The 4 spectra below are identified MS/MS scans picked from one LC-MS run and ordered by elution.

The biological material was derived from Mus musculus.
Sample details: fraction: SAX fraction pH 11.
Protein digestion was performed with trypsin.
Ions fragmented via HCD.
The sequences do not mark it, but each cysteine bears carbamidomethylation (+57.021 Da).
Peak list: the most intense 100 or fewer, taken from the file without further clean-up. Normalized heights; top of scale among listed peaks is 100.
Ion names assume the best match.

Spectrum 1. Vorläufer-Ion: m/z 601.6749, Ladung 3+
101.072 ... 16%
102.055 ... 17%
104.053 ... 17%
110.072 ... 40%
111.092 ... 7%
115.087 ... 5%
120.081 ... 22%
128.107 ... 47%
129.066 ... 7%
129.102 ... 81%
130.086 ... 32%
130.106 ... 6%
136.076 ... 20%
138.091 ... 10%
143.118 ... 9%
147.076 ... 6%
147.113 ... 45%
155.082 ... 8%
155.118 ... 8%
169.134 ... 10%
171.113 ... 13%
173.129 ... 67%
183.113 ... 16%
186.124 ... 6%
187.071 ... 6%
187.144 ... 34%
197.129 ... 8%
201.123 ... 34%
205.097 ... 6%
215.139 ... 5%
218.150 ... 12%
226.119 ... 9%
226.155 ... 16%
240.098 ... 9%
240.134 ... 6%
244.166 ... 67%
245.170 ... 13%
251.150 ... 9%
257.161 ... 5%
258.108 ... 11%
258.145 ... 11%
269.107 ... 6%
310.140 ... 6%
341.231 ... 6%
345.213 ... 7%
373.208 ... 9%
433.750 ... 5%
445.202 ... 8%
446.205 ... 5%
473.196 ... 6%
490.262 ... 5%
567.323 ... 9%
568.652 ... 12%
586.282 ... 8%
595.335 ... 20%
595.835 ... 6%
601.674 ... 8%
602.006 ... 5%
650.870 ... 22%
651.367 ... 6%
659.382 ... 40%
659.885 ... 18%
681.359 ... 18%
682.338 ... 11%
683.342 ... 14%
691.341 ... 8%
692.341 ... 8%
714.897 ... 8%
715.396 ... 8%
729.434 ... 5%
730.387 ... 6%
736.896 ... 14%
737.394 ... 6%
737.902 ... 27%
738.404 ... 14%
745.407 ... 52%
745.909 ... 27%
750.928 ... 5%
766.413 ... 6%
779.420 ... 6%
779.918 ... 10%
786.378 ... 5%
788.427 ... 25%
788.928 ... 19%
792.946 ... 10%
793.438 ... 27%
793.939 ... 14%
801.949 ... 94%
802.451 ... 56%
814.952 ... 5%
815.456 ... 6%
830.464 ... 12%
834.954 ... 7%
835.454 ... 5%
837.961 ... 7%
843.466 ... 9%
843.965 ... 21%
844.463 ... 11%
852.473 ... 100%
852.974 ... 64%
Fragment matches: y15²⁺ at 852.473, y14²⁺ at 801.949, y1-H2O at 129.102, a2 at 173.129, y15²⁺+i at 852.974, y14²⁺+i at 802.451, y13²⁺ at 745.407, y1 at 147.113, y11²⁺ at 659.382, b2 at 201.123, int(TL-CO) at 187.144, y1-NH3 at 130.086, y13²⁺+i at 745.909, y14-NH3²⁺ at 793.438, y11-NH3²⁺ at 650.870, y15-NH3²⁺ at 843.965, y11²⁺+i at 659.885, b2-H2O at 183.113, imm. Q at 101.072, y14-NH3²⁺+i at 793.939, y13-NH3²⁺ at 736.896, int(LG) at 171.113, y15³⁺ at 568.652, y2-NH3 at 258.145, y15-NH3²⁺+i at 844.463, y14-H2O²⁺ at 792.946, y2²⁺ at 138.091, y15-H2O²⁺ at 843.466, int(LG-CO) at 143.118, parent³⁺ at 601.674, int(TL-H2O) at 197.129, y1-H2O+i at 130.106, y11-NH3²⁺+i at 651.367, y13-NH3²⁺+i at 737.394, y4 at 490.262, parent³⁺+i at 602.006, int(TL) at 215.139, y2-H2O at 257.161
Top candidate: VTLGDTLTRRSISQQK
ID confidence: very high, 98%

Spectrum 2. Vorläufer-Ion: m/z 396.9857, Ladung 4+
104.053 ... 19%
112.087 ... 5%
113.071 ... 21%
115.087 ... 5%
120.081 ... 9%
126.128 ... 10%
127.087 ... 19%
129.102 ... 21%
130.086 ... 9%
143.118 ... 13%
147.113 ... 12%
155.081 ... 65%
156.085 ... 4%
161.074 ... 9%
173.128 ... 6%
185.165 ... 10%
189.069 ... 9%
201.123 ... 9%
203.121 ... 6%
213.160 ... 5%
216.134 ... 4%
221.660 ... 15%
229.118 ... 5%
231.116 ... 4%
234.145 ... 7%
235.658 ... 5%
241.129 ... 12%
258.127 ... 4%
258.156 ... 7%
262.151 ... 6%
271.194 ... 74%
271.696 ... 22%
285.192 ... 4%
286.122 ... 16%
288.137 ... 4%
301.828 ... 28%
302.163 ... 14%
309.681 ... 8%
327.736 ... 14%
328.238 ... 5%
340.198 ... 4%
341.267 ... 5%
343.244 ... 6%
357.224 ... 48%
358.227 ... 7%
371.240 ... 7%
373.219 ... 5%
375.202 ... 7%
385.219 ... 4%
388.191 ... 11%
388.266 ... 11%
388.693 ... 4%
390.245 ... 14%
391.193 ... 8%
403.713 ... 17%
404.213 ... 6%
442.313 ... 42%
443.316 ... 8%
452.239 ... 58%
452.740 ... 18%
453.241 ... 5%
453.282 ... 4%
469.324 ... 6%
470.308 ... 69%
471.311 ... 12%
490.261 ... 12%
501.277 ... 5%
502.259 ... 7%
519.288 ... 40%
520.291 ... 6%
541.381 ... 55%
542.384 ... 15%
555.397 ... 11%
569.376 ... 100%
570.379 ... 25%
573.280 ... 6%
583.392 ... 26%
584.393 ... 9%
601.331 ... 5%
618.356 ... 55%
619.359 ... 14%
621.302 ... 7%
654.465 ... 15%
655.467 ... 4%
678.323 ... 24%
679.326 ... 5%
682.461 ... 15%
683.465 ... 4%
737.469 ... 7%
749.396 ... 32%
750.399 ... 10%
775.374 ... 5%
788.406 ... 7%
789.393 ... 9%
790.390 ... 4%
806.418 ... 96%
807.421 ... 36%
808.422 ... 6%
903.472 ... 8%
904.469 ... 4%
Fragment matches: b5 at 569.376, y7 at 806.418, b4 at 470.308, int(PG) at 155.081, y8²⁺ at 452.239, a5 at 541.381, y5 at 618.356, b3 at 357.224, a4 at 442.313, y4 at 519.288, y7+i at 807.421, y6 at 749.396, y8³⁺ at 301.828, b5+i at 570.379, y1-H2O at 129.102, imm. M at 104.053, int(PG-CO) at 127.087, y8²⁺+i at 452.740, y7²⁺ at 403.713, int(PGM) at 286.122, a5+i at 542.384, a6 at 654.465, b6 at 682.461, y3 at 390.245, y8³⁺+i at 302.163, y5+i at 619.359, b4+i at 471.311, y1 at 147.113, y6+i at 750.399, int(LV-CO) at 185.165, b2 at 201.123, y1-NH3 at 130.086, y7-NH3 at 789.393, int(GM-CO) at 161.074, int(GM) at 189.069, a4+i at 443.316, y8 at 903.472, y5²⁺ at 309.681, y4-NH3 at 502.259, y6²⁺ at 375.202, int(TRL) at 371.240, y7-H2O at 788.406, int(TR) at 258.156, b3+i at 358.227, y2 at 234.145, a2 at 173.128, y4+i at 520.291, y7²⁺+i at 404.213, int(MV-CO) at 203.121, y7+2i at 808.422, imm. R-NH3 at 112.087, y3-NH3 at 373.219, b4²⁺ at 235.658, y5-NH3 at 601.331, int(LV) at 213.160, int(VE) at 229.118, y4-H2O at 501.277, y8²⁺+2i at 453.241, y2-H2O at 216.134, int(PG)+i at 156.085, b4-NH3 at 453.282, int(GMV) at 288.137, b3-NH3 at 340.198, int(VER) at 385.219, b6+i at 683.465, b5²⁺ at 285.192, a6+i at 655.467, y7-NH3+i at 790.390, y8+i at 904.469, int(MV) at 231.116
Top candidate: VTRLVLPGMVERSK
ID confidence: very high, 99%

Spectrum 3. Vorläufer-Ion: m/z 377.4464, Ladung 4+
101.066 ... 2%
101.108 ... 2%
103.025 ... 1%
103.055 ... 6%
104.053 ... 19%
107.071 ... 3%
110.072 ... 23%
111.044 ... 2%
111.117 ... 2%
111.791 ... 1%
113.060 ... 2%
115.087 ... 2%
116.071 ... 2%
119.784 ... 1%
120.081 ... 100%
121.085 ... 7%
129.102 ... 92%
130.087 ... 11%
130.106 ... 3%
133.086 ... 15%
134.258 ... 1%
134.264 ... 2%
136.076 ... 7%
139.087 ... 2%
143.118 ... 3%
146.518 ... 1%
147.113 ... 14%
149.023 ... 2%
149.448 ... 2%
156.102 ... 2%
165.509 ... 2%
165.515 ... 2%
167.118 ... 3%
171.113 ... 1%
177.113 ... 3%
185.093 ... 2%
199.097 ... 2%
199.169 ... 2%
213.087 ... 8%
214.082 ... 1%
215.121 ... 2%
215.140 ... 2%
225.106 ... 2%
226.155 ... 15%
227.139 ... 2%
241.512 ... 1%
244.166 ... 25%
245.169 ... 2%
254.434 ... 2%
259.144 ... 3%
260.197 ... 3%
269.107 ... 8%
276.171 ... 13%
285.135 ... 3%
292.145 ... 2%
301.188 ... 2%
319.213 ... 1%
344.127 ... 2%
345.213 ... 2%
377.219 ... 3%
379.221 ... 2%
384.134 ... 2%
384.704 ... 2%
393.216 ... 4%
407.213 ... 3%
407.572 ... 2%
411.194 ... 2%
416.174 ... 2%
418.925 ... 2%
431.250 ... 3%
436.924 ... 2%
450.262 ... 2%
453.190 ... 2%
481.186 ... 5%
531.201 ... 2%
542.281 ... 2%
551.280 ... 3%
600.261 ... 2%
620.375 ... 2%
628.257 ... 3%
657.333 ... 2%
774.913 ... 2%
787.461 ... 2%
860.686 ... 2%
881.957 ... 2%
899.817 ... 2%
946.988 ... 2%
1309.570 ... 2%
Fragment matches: imm. F at 120.081, y1-H2O at 129.102, y2 at 244.166, imm. H at 110.072, imm. M at 104.053, y2-H2O at 226.155, y1 at 147.113, b2 at 276.171, y1-NH3 at 130.087, int(MH) at 269.107, int(PD) at 213.087, imm. F+i at 121.085, int(PDMH) at 481.186, int(HF) at 285.135, int(PDMHF) at 628.257, y1-H2O+i at 130.106, int(FKT) at 377.219, b3 at 407.213, b2-NH3 at 259.144, y3 at 345.213, int(DMHF) at 531.201, int(PD-CO) at 185.093, imm. K at 101.108, y5 at 620.375, int(DMH) at 384.134, y6²⁺ at 379.221, y2-NH3 at 227.139, int(MHF) at 416.174, y2+i at 245.169, int(MPD) at 344.127
Top candidate: FKMPDMHFKTPK
ID confidence: high, 95%

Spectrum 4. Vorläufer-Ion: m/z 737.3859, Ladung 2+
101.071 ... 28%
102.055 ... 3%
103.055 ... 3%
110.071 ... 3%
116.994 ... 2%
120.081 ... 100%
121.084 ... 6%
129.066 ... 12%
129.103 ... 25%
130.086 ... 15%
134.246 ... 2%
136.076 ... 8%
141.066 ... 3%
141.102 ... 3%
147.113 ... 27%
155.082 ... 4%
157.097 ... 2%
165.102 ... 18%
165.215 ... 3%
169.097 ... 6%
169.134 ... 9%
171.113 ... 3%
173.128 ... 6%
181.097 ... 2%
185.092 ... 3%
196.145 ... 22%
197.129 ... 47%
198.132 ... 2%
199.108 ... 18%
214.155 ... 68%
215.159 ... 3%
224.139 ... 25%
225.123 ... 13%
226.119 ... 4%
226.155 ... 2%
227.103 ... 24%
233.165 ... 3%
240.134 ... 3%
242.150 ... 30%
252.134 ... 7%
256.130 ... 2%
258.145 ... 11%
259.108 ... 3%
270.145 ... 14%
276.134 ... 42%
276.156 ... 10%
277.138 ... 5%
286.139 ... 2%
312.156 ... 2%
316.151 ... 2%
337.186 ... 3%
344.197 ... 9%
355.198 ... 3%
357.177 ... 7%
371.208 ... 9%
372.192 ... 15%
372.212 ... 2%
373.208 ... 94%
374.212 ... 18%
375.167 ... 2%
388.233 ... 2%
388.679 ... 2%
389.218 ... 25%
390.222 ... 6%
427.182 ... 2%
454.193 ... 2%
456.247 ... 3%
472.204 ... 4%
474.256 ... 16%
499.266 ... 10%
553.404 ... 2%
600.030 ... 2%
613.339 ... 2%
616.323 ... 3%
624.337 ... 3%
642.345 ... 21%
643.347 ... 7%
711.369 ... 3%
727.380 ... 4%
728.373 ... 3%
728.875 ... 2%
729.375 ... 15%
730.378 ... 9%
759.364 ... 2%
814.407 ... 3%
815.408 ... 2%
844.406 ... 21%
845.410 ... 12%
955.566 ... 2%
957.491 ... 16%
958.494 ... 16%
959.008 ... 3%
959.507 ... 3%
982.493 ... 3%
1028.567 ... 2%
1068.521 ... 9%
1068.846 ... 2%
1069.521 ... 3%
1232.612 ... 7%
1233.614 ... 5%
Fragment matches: imm. F at 120.081, y3 at 373.208, a2 at 214.155, int(FQ) at 276.134, b2 at 242.150, a1 at 101.071, y1 at 147.113, b3 at 389.218, b2-H2O at 224.139, y1-H2O at 129.103, int(PE) at 227.103, y8 at 844.406, y6 at 642.345, y3+i at 374.212, int(TP) at 199.108, y4 at 474.256, y9 at 957.491, y9+i at 958.494, y7 at 729.375, b3-NH3 at 372.192, y1-NH3 at 130.086, int(PAT) at 270.145, b2-NH3 at 225.123, y8+i at 845.410, y2-H2O at 258.145, y2 at 276.156, b4-H2O at 499.266, y10-NH3 at 1068.521, b3-H2O at 371.208, y7+i at 730.378, y6+i at 643.347, int(QLD) at 357.177, int(PAT-H2O) at 252.134, y11 at 1232.612, imm. F+i at 121.084, b3+i at 390.222, int(PA) at 169.097, int(FQ)+i at 277.138, y11+i at 1233.614, b6-H2O at 727.380, int(TP-CO) at 171.113, y4-H2O at 456.247, b7-H2O at 814.407, y10-NH3+i at 1069.521, imm. E at 102.055, parent-H2O²⁺ at 728.373, y3-H2O at 355.198, int(PA-CO) at 141.102, y6-H2O at 624.337, a2+i at 215.159, int(SP) at 185.092, b9-H2O at 982.493, y7-H2O at 711.369, int(LDS) at 316.151, int(SP-CO) at 157.097, int(TP-H2O) at 181.097, b5-NH3 at 613.339, parent-H2O²⁺+i at 728.875, int(SPA) at 256.130, b7-H2O+i at 815.408, b3-H2O+i at 372.212
Top candidate: QLFQLDSPATPEK
ID confidence: very high, 99%